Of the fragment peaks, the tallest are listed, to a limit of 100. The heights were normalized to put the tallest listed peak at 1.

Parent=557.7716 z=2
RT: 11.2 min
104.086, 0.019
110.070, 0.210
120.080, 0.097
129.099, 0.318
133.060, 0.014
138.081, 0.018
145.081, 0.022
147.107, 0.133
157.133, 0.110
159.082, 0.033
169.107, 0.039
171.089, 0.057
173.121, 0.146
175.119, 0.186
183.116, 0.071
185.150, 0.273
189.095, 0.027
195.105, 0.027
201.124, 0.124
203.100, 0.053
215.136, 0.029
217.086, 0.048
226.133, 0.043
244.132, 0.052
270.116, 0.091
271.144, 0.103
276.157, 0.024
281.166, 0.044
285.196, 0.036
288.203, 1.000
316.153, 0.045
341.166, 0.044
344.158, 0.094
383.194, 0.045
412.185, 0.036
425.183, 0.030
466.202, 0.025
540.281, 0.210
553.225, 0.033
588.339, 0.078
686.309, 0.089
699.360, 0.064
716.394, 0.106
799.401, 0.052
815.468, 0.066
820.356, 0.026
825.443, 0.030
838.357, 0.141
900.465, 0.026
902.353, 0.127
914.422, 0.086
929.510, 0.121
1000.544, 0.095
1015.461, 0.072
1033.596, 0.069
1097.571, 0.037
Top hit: VTDINDISTH
ID confidence: 0.85
Other candidates: none
Molecular formula: C46H75N13O19 | Precursor error: -1.4 ppm | Matched intensity: 16% | Bond coverage: 5 of 9 | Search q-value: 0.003 | Observed mass: 1113.529 Da | Residues the ladder does not order: N5-I7, S8-H10
Matched peaks: {"y3": 344.158, "y6": 686.309, "y7": 799.401, "y8": 914.422, "y9": 1015.461, "b2": 201.124, "b3": 316.153, "b2-H2O": 183.116, "H immonium": 110.070}

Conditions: Digestion protease: trypsin.